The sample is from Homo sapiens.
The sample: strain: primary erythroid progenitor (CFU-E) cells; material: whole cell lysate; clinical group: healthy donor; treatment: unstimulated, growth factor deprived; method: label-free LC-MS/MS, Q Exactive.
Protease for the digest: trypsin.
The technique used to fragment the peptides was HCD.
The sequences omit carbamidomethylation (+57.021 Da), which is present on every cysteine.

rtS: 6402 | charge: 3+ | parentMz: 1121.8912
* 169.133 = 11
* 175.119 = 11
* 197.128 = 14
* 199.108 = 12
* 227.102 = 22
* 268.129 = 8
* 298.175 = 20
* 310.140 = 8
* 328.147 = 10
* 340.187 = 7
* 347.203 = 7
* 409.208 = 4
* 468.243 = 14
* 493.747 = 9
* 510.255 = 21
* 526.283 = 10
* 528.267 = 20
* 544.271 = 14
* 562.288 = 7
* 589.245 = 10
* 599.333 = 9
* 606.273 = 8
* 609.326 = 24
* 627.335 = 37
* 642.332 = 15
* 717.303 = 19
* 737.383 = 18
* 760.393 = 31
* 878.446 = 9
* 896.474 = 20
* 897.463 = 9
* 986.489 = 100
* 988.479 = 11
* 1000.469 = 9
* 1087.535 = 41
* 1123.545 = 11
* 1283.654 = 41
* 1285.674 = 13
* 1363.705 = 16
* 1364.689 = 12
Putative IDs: {"TPETVVPTAPELQPSTSTDQPVTPEPTSQATR picked at isotope +1": 0.80, "TPETVVPTAPELQ[Deamidated]PSTSTDQPVTPEPTSQATR": 0.10}
From protein: Mediator of DNA damage checkpoint protein 1 (MDC1, Q14676)
Identified fragments (top candidate):
* 986.489 = y9
* 1283.654 = y12
* 1087.535 = y10
* 627.335 = b6
* 760.393 = y7
* 609.326 = b6-H2O
* 227.102 = int PE
* 510.255 = b5-H2O
* 298.175 = int VPT
* 528.267 = b5
* 896.474 = b9
* 1363.705 = b13
* 642.332 = y12^2+
* 544.271 = y10^2+
* 468.243 = int PELQ
* 197.128 = int VP
* 199.108 = b2
* 175.119 = y1
* 169.133 = int VP-CO
* 526.283 = int PETVV
* 589.245 = int PSTSTD
* 328.147 = b3
* 493.747 = y9^2+
* 310.140 = b3-H2O
* 340.187 = int PEL
* 347.203 = y3
* 562.288 = y5